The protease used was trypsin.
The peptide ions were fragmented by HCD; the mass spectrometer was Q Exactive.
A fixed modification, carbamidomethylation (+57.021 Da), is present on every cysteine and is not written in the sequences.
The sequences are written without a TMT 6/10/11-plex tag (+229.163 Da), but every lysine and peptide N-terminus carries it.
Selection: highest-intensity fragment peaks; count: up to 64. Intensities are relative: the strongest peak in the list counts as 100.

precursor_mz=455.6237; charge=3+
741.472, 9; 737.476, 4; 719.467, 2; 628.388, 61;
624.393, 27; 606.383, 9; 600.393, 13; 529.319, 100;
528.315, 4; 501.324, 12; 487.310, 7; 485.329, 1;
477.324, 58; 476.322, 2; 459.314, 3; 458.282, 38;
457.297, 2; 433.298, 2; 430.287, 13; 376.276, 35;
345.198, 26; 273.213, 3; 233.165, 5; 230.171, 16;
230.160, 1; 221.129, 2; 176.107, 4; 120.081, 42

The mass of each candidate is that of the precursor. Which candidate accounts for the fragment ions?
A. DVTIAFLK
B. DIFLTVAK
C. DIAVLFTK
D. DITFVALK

DIAVLFTK, labeled C.

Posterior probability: 99%
What each peak is: 120.081 F immonium, 230.160 y2-H2O(2+), 230.171 tag ion, 345.198 b1, 376.276 y1, 430.287 a2, 458.282 b2, 459.314 y2-H2O, 477.324 y2, 501.324 a3, 529.319 b3, 600.393 a4, 606.383 y3-H2O, 624.393 y3, 628.388 b4, 719.467 y4-H2O, 737.476 y4, 741.472 b5